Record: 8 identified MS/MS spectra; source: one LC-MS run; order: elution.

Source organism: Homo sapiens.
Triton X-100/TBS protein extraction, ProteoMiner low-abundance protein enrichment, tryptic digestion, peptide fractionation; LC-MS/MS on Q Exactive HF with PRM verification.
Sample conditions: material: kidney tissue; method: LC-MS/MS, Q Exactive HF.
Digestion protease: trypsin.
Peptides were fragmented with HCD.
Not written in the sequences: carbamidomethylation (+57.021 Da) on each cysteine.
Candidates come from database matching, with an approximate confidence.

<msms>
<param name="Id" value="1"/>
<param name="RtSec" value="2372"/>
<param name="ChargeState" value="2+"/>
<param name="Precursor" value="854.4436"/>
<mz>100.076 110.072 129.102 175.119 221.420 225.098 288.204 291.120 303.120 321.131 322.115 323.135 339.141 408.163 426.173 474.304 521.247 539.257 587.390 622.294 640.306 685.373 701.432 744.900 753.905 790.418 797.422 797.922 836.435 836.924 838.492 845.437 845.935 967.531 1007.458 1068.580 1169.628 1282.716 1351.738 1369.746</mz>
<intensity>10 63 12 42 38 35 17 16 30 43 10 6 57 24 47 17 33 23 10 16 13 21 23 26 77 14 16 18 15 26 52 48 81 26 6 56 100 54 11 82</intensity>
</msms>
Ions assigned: y10 at 1169.628 | y12 at 1369.746 | precursor-NH3++ at 845.935 | y13++ at 753.905 | immonium H at 110.072 | b3 at 339.141 | y9 at 1068.580 | y11 at 1282.716 | y7 at 838.492 | precursor-H2O++ at 845.437 | b4 at 426.173 | b3-H2O at 321.131 | y1 at 175.119 | internal-SH at 225.098 | b5-H2O at 521.247 | y8 at 967.531 | y13-H2O++ at 744.900 | b4-H2O at 408.163 | b5 at 539.257 | y6 at 701.432 | y12++ at 685.373 | y14++ isotope at 797.922 | y4 at 474.304 | y2 at 288.204 | y14++ at 797.422 | b6-H2O at 622.294 | b6 at 640.306 | y12-H2O at 1351.738 | y5 at 587.390 | b3-NH3 at 322.115 | b9 at 1007.458
Call: NSHSLTTEHNLSVLR (99%)
PTMs: none | Elemental formula: C71H118N24O25 | Monoisotopic mass: 1706.8700 Da | Backbone bonds with an ion: 13 of 14 | Precursor neutral mass: 1706.873 Da

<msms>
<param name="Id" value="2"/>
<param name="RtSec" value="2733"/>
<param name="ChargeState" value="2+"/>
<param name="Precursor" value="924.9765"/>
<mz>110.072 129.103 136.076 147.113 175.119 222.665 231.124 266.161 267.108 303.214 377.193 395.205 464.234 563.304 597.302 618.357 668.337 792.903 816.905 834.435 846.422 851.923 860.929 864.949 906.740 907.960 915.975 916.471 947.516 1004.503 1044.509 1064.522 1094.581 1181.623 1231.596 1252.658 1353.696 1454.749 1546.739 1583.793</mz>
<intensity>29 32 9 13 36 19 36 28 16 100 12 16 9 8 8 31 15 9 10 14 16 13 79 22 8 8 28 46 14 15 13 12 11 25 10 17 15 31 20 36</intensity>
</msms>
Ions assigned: y2 at 303.214 | y15++ at 860.929 | precursor-NH3++ at 916.471 | y1 at 175.119 | y14 at 1583.793 | y13 at 1454.749 | y5 at 618.357 | immonium H at 110.072 | b2 at 266.161 | precursor-H2O++ at 915.975 | y10 at 1181.623 | b14 at 1546.739 | y11 at 1252.658 | b3 at 395.205 | internal-HE at 267.108 | b6 at 668.337 | y12 at 1353.696 | y8 at 947.516 | y7 at 834.435 | y15-H2O++ at 851.923 | b3-H2O at 377.193 | y9 at 1094.581 | b11 at 1231.596 | b5 at 597.302
Call: KHETTASFLTDSLDKR (99%)
PTMs: none | Elemental formula: C79H129N23O28 | Monoisotopic mass: 1847.9377 Da | Backbone bonds with an ion: 12 of 15 | Precursor neutral mass: 1847.938 Da

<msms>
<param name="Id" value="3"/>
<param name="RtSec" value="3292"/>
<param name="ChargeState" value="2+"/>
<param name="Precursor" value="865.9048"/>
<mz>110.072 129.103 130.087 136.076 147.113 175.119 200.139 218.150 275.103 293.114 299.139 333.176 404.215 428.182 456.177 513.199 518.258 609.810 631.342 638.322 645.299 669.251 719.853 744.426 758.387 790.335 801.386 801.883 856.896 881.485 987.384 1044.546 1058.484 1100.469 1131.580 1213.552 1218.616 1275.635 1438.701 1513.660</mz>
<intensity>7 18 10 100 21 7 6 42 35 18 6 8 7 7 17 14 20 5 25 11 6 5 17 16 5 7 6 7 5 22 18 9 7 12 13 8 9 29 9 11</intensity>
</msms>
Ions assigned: immonium Y at 136.076 | y2 at 218.150 | b2-H2O at 275.103 | y12 at 1275.635 | y6 at 631.342 | y8 at 881.485 | y1 at 147.113 | y5 at 518.258 | b2 at 293.114 | y1-H2O at 129.103 | b8 at 987.384 | b3 at 456.177 | y13++ at 719.853 | y7 at 744.426 | b4 at 513.199 | y10 at 1131.580 | b9 at 1100.469 | y12++ at 638.322 | b13 at 1513.660 | y1-NH3 at 130.087 | y9 at 1044.546 | y13 at 1438.701 | y11 at 1218.616 | b10 at 1213.552 | y3 at 333.176 | immonium H at 110.072 | y14++ isotope at 801.883 | y4 at 404.215 | a3 at 428.182 | y2-H2O at 200.139 | y14++ at 801.386 | y11++ at 609.810 | b6-H2O at 669.251 | precursor-H2O++ at 856.896
Call: (+42.01)-SYYGSSYHIINADAK (99%)
PTMs: acetylation on the N-terminus | Elemental formula: C78H111N19O26 | Monoisotopic mass: 1729.7948 Da | Backbone bonds with an ion: 14 of 14 | Precursor neutral mass: 1729.795 Da

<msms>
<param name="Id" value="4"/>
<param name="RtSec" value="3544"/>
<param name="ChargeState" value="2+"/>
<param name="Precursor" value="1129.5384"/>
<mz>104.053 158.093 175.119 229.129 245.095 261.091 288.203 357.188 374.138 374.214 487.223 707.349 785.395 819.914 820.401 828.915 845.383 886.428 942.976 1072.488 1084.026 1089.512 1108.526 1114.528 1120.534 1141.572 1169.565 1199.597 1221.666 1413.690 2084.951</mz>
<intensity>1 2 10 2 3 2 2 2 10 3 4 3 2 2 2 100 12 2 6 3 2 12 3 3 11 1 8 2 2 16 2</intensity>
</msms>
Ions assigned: y17++ at 828.915 | y15 at 1413.690 | y11 at 1089.512 | b7 at 845.383 | precursor-H2O++ at 1120.534 | y1 at 175.119 | b3 at 374.138 | b11 at 1169.565 | y19++ at 942.976 | b4 at 487.223 | b2 at 245.095 | y4 at 374.214 | y15++ at 707.349 | y11-NH3 at 1072.488 | internal-ME at 261.091 | y2-NH3 at 229.129 | y18++ at 886.428 | y16++ at 785.395 | y17-NH3++ at 820.401 | y1-NH3 at 158.093 | y17-H2O++ at 819.914 | y4-NH3 at 357.188 | a11 at 1141.572 | immonium M at 104.053
Call: (+42.01)-AMEIDSRPGGLPGSSCNLGAAR (90%)
PTMs: acetylation on the N-terminus | Elemental formula: C91H152N30O33S2 | Monoisotopic mass: 2257.0580 Da | Backbone bonds with an ion: 9 of 21 | Precursor neutral mass: 2257.062 Da

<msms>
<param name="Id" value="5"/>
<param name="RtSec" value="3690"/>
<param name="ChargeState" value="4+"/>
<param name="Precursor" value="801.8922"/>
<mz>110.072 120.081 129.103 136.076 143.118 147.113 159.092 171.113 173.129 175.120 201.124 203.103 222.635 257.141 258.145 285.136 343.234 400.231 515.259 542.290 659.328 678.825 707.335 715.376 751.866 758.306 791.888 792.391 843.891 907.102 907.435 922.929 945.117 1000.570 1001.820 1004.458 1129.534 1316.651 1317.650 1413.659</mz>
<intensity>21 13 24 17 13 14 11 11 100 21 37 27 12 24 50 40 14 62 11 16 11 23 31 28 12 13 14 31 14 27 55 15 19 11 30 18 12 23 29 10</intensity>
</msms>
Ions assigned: a2 at 173.129 | y4 at 400.231 | y25+++ isotope at 907.435 | b3 at 258.145 | b2 at 201.124 | y14++ at 707.335 | y28+++ at 1001.820 | y7 at 715.376 | y25+++ at 907.102 | y13++ at 678.825 | immonium H at 110.072 | y1 at 175.120 | y26+++ at 945.117 | y19++ at 1004.458 | immonium Y at 136.076 | b10++ at 542.290 | y18++ at 922.929 | y16++ at 843.891 | internal-LG-CO at 143.118 | y21++ at 1129.534 | y5 at 515.259 | internal-LG at 171.113 | immonium W at 159.092 | y14 at 1413.659
Call: SLGLNPNHIHIYSASWGPEDDGKTVDGPAR as its M+1 isotope (85%); alternatively other (15%)
PTMs: none | Elemental formula: C140H211N41O46 | Monoisotopic mass: 3202.5432 Da | Backbone bonds with an ion: 15 of 29 | Precursor neutral mass: 3203.540 Da (M+1 peak)

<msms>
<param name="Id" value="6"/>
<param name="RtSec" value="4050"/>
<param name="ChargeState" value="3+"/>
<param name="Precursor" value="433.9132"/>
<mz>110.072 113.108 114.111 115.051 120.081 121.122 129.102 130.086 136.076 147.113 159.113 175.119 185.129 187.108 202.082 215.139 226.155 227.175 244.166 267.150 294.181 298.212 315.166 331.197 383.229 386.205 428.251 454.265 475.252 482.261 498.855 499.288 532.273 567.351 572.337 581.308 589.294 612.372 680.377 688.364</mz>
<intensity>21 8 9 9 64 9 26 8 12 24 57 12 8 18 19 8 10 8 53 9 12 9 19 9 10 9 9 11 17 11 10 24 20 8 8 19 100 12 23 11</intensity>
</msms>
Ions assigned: y7 at 589.294 | y2 at 244.166 | y1-H2O at 129.102 | b5 at 499.288 | y1 at 147.113 | y6 at 532.273 | b3 at 315.166 | b2 at 202.082 | y5 at 475.252 | b6 at 612.372 | b5-NH3 at 482.261 | y8 at 688.364 | y2-H2O at 226.155 | internal-GG at 115.051 | internal-LLA at 298.212 | y3 at 331.197 | b4 at 428.251 | internal-LL at 227.175 | y1-NH3 at 130.086 | internal-LA at 185.129
Call: SNLLALVGGGSSPK (99%)
PTMs: none | Elemental formula: C56H98N16O19 | Monoisotopic mass: 1298.7194 Da | Backbone bonds with an ion: 11 of 13 | Precursor neutral mass: 1298.718 Da

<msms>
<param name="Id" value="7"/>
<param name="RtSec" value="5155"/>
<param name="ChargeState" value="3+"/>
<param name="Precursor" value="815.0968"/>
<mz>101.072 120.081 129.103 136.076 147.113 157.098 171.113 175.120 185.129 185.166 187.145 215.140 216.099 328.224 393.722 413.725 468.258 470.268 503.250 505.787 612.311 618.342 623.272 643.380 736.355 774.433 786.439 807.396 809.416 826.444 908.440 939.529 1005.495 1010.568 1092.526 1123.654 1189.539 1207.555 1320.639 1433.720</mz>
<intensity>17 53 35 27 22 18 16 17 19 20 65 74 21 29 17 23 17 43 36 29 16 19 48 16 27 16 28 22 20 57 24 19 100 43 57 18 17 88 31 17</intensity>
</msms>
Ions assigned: y9 at 1005.495 | y11 at 1207.555 | b2 at 215.140 | a2 at 187.145 | b8 at 826.444 | y10 at 1092.526 | y5 at 623.272 | b10 at 1010.568 | y9++ at 503.250 | y1-H2O at 129.103 | y12 at 1320.639 | b3 at 328.224 | y6 at 736.355 | y8 at 908.440 | y1 at 147.113 | y7 at 807.396 | b9 at 939.529 | internal-LA at 185.129 | b11 at 1123.654 | immonium Q at 101.072 | y11-H2O at 1189.539 | y13 at 1433.720
Call: TLLAQGNQIALLDSPTALSMEEK (99%)
PTMs: none | Elemental formula: C105H179N27O37S | Monoisotopic mass: 2442.2676 Da | Backbone bonds with an ion: 14 of 22 | Precursor neutral mass: 2442.269 Da

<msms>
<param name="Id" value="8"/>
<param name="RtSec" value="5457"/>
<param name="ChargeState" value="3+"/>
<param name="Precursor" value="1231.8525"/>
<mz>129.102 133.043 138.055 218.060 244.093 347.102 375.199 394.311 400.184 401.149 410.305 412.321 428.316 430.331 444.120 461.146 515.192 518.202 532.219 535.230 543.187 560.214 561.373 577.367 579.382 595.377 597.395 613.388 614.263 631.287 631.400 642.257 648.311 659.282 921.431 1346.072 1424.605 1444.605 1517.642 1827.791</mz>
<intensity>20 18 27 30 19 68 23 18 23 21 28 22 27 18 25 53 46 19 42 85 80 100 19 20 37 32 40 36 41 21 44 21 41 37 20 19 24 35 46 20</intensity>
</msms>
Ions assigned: b5 at 560.214 | y4 at 535.230 | b5-NH3 at 543.187 | b3 at 347.102 | b4 at 461.146 | y26++ at 1517.642 | a5 at 532.219 | y5 at 648.311 | b6 at 659.282 | y11 at 1444.605 | b2 at 218.060 | b4-NH3 at 444.120 | y24++ at 1424.605 | y3 at 375.199 | internal-GENV at 400.184 | b6-NH3 at 642.257 | y5-NH3 at 631.287 | y14 at 1827.791 | y7 at 921.431 | y1-H2O at 129.102 | internal-EN at 244.093 | y4-NH3 at 518.202 | a1 at 133.043
Call: CGENVVGEGTGCTAMDQVFHVDCFTCIICNNK as its M+1 isotope (90%)
PTMs: only the fixed ones | Elemental formula: C150H234N44O53S6 | Monoisotopic mass: 3691.5292 Da | Backbone bonds with an ion: 12 of 31 | Precursor neutral mass: 3692.536 Da (M+1 peak)